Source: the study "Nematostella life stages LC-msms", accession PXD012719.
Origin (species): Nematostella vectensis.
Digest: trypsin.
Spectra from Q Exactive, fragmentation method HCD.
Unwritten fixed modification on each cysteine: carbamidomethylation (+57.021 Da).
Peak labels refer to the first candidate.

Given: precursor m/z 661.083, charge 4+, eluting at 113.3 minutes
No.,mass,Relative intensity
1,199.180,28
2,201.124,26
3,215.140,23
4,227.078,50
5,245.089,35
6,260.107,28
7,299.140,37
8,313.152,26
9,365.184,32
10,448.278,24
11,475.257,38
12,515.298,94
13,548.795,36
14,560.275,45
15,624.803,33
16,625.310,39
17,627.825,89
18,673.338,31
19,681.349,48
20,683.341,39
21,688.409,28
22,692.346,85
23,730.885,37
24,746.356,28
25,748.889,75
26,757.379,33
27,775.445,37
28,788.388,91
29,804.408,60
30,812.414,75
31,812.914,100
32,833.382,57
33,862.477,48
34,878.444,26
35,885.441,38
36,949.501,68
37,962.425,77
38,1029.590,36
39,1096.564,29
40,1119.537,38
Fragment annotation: 788.39 is y7, 1119.54 is y10 +PSF, 560.28 is y10^2, 673.34 is y6-H2O
Candidate sequences:
#1 QVLALCVNPALLDDPSFPSDAKDR, probability 60%
Observed mass: 2640.303 Da